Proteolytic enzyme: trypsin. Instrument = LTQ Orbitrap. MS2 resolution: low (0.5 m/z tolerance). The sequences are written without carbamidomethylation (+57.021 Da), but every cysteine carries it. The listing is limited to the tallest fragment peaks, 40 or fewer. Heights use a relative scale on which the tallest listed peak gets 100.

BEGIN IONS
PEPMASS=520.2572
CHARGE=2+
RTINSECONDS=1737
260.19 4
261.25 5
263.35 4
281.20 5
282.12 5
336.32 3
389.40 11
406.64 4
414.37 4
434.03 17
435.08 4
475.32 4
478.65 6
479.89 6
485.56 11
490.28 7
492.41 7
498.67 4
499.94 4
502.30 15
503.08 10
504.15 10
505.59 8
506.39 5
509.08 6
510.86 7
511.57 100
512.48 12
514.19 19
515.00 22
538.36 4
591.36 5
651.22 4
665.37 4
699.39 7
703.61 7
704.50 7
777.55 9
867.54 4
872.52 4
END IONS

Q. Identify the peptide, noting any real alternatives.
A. {"DGSDYITLR": "95%"}

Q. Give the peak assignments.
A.
  389.40 y3
  502.30 y4
  665.37 y5
  867.54 y7
  260.19 b3
  538.36 b5
  651.22 b6
  511.57 precursor-18^2